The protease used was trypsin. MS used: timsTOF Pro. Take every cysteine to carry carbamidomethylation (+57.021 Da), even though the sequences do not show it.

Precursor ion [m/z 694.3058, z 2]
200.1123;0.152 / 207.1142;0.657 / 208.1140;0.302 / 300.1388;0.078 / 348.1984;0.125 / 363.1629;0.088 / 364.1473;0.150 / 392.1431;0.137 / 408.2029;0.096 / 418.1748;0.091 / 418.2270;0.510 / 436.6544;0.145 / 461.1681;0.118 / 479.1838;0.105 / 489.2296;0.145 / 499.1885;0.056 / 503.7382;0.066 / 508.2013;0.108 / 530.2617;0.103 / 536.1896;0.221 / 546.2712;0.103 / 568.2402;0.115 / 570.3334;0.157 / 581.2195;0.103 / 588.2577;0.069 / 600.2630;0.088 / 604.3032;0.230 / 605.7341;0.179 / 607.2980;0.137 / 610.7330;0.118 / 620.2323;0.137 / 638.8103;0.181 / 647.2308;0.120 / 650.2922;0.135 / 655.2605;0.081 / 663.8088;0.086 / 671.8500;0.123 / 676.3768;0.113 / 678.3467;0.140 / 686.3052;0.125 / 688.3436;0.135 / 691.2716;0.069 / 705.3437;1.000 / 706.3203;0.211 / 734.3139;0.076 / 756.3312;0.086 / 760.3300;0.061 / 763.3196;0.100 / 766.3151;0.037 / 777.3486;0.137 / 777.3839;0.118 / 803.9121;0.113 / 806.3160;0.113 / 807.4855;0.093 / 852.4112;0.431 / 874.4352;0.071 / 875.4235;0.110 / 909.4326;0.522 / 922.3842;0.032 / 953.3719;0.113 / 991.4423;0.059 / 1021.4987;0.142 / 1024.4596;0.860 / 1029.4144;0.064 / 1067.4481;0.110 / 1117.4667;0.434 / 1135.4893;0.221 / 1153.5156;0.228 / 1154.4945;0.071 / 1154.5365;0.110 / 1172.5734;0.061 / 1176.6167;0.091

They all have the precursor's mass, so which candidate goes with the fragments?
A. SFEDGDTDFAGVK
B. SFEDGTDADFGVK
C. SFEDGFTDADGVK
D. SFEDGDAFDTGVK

Choose C, SFEDGFTDADGVK. A count of matched b and y ions gives 7 for A, 7 for B, 10 for C and 7 for D.

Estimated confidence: 0.99
Identified fragments:
418.2270 y4
604.3032 y6
705.3437 y7
852.4112 y8
909.4326 y9
1024.4596 y10
1153.5156 y11
364.1473 b3
479.1838 b4
536.1896 b5
1135.4893 y11-18
568.2402 y11-18^2
461.1681 b4-18
766.3151 b7-18
207.1142 a2
508.2013 a5
392.1431 internal FED